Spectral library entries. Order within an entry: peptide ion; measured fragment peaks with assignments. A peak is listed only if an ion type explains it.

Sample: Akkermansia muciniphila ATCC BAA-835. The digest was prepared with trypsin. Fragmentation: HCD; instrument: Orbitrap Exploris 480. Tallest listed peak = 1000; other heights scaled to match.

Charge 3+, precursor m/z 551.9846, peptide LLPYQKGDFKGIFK
101.071|45 (imm Q)
120.081|110 (imm F)
129.102|412 (y1-H2O)
130.086|63 (y1-NH3)
136.076|141 (imm Y)
143.118|38 (internal GI-CO)
147.112|117 (y1)
171.113|57 (internal GI)
199.180|766 (a2)
227.175|193 (b2)
233.128|231 (internal PY-CO)
261.123|158 (internal PY)
276.171|37 (y2-H2O)
292.130|62 (internal YQ)
294.181|165 (y2)
370.229|182 (y6(2+))
389.180|172 (internal PYQ)
464.287|161 (y4)
476.594|747 (y12(3+))
520.302|60 (y9(2+))
575.323|102 (y10-H2O(2+))
575.818|188 (y10-NH3(2+))
584.330|105 (y10(2+))
592.387|53 (y5)
665.861|255 (y11(2+))
689.323|145 (internal PYQKGD)
705.383|67 (y12-H2O(2+))
705.880|86 (y12-NH3(2+))
714.387|1000 (y12(2+))
770.925|26 (y13(2+))
771.430|44 (y13(2+) isotope)
854.477|32 (y7)
893.487|33 (y8-H2O)
911.498|286 (y8)
1039.593|207 (y9)
1167.644|73 (y10)
Confidence: firm

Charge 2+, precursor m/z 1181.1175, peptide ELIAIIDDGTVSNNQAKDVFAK
129.102|75 (y1-H2O)
147.113|57 (y1)
185.128|78 (internal IA)
215.139|107 (a2)
218.149|86 (y2)
243.134|276 (b2)
298.212|100 (internal LIA)
338.208|152 (b3-H2O)
356.218|417 (b3)
365.218|243 (y3)
399.259|69 (a4)
409.244|214 (b4-H2O)
411.298|40 (internal LIAI)
413.238|39 (internal AIID)
427.255|1000 (b4)
464.286|126 (y4)
512.345|144 (a5)
522.330|92 (b5-H2O)
540.339|565 (b5)
579.315|147 (y5)
635.411|30 (b6-H2O)
653.423|121 (b6)
707.409|106 (y6)
739.881|69 (y14(2+))
768.444|38 (b7)
778.445|92 (y7)
797.398|74 (y15(2+))
854.910|64 (y16(2+))
883.475|75 (b8)
902.947|29 (y17-NH3(2+))
906.501|58 (y8)
911.454|188 (y17(2+))
940.500|30 (b9)
949.479|31 (b18(2+))
959.470|31 (y18-NH3(2+))
967.998|167 (y18(2+))
994.502|36 (y19-H2O(2+))
1003.513|273 (y19(2+))
1020.545|88 (y9)
1041.551|37 (b10)
1051.535|26 (y20-NH3(2+))
1060.059|123 (y20(2+))
1122.593|59 (b11-H2O)
1134.581|72 (y10)
1172.111|340 (prec-H2O(2+))
1204.599|46 (y11-NH3)
1221.622|495 (y11)
1320.687|184 (y12)
1421.723|79 (y13)
1460.766|36 (y14-H2O)
1461.719|30 (y14-NH3)
1478.760|293 (y14)
1575.789|27 (y15-H2O)
1576.748|28 (y15-NH3)
1593.791|171 (y15)
1690.818|33 (y16-H2O)
1691.790|48 (y16-NH3)
1708.817|332 (y16)
1803.901|27 (y17-H2O)
1804.874|36 (y17-NH3)
1821.897|274 (y17)
1897.950|31 (b18)
1934.976|71 (y18)
2006.026|30 (y19)
Confidence: firm